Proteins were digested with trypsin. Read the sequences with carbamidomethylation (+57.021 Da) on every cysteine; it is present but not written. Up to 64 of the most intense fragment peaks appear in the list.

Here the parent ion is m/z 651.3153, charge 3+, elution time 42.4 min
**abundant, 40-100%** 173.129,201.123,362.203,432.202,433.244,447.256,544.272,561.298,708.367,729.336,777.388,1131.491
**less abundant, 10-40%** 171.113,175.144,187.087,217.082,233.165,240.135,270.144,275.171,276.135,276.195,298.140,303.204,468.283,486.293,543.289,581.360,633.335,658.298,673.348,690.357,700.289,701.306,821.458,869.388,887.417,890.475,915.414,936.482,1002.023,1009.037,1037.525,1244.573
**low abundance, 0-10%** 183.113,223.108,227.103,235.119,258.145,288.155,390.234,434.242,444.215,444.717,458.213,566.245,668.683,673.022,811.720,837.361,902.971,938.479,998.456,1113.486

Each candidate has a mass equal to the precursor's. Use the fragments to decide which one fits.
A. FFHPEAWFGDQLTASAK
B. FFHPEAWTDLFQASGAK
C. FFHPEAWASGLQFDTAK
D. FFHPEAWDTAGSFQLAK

It is B, FFHPEAWTDLFQASGAK. The matched b and y ions number 7 for A, 16 for B, 6 for C and 9 for D.

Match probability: 99%
Annotated peaks: 708.367: y7; 432.202: b3; 1131.491: b9; 433.244: y5; 561.298: y6; 729.336: b6; 544.272: y6-NH3; 201.123: y2-NH3; 362.203: y4; 915.414: b7; 936.482: y9; 821.458: y8; 690.357: y7-H2O; 700.289: int. PEAWTD; 275.171: y3; 887.417: a7; 298.140: int. PEA; 1244.573: b10; 217.082: int. TD; 276.135: int. FQ; 658.298: b5; 543.289: y6-H2O; 1037.525: y10; 998.456: b8-H2O; 235.119: int. HP; 227.103: int. PE; 1113.486: b9-H2O; 458.213: b7++; 258.145: y3-NH3; 566.245: b9++